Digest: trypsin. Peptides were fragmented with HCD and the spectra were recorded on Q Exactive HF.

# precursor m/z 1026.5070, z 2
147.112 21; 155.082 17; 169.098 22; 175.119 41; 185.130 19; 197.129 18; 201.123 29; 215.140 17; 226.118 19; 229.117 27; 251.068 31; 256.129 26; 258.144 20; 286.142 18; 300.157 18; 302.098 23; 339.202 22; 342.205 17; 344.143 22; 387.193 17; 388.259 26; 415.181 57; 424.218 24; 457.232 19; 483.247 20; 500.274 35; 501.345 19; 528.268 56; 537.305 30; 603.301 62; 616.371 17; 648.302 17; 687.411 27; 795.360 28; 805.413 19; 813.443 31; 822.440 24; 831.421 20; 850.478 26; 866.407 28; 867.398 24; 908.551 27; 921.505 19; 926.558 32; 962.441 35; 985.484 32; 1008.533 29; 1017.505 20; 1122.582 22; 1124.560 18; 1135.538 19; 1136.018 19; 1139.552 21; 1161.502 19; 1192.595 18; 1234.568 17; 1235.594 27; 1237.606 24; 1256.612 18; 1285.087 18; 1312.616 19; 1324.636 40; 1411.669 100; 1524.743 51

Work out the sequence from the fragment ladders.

The precursor at m/z 1026.5070, charge 2+, has a neutral mass of 2050.999 Da.

y ladder from the C-terminus, baseline water + proton = 19.018:
y1 147.112: +128.094 = K
y3 388.259: +241.147 = perhaps L/I + Q (order unknown)
y4 501.345: +113.086 = L/I
y5 616.371: +115.026 = D
y6 687.411: +71.040 = A
y7 850.478: +163.067 = Y
y8 921.505: +71.027 = A
y9 1008.533: +87.028 = S
y10 1122.582: +114.049 = N
y11 1237.606: +115.024 = D
y12 1324.636: +87.030 = S
y13 1411.669: +87.033 = S
y14 1524.743: +113.074 = L/I
From the final y ion to the whole peptide (MH+): 527.26 = a gap of unknown composition

The b ladder begins at 1.007 (a proton) and is read from the N-terminus:
b2 185.130: +184.123 = perhaps A + L/I (order unknown)
b3 300.157: +115.027 = D
b4 415.181: +115.024 = D
b5 528.268: +113.087 = L/I

Sequence with mass gaps: <gap 184.123>DDLLSSDNSAYADL<gap 241.147>K. I and L are not distinguished.

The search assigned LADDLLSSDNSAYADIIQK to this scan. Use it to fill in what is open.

184.123 Da is LA, whose residues add up to 184.121.
241.147 Da is IQ, whose residues add up to 241.143.
Total: 2051.006 Da calculated, 2050.999 Da from the precursor.

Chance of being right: 0.99
Assignments: 147.112 (y1), 185.130 (b2), 258.144 (y2-NH3), 300.157 (b3), 302.098 (int(ADD)), 342.205 (int(DLL)), 388.259 (y3), 415.181 (b4), 457.232 (int(DDLL)), 500.274 (a5), 501.345 (y4), 528.268 (b5), 616.371 (y5), 687.411 (y6), 850.478 (y7), 921.505 (y8), 1008.533 (y9), 1017.505 (p-H2O++), 1122.582 (y10), 1237.606 (y11), 1324.636 (y12), 1411.669 (y13), 1524.743 (y14)